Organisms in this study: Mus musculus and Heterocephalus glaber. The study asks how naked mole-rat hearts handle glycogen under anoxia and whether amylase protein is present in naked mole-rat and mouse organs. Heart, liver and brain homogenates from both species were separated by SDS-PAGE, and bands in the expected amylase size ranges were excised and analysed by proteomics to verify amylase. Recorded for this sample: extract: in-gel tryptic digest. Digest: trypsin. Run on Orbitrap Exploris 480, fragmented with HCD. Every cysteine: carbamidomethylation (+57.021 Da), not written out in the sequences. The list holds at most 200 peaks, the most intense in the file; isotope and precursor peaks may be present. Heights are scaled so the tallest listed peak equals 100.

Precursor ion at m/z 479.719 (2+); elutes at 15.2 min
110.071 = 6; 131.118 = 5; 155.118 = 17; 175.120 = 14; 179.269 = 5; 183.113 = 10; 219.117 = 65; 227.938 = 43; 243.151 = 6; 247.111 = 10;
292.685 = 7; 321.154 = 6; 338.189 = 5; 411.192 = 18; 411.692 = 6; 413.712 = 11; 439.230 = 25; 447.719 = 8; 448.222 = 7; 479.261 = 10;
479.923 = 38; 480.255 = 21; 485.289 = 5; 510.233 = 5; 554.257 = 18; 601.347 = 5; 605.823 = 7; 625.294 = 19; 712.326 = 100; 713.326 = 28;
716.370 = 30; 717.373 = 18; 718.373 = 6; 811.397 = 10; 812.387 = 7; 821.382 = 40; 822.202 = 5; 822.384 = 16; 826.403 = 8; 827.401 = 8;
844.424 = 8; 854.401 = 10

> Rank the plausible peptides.
M[Oxidation]VSADTYR (99%)

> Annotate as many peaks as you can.
712.326: y6; 219.117: a2; 713.326: y6 isotope; 439.230: y3; 625.294: y5; 554.257: y4; 175.120: y1; 183.113: b2-CH4SO; 811.397: y7; 247.111: b2; 447.719: prec-CH4SO++; 448.222: prec-CH4SO++ isotope; 321.154: y2-NH3

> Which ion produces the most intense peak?
Peak at m/z 712.326, assigned y6: the last 6 residues (SADTYR), charge 1+.

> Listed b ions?
b2.

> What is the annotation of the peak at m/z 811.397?
m/z 811.397 = y7; the last 7 residues (VSADTYR), charge 1+.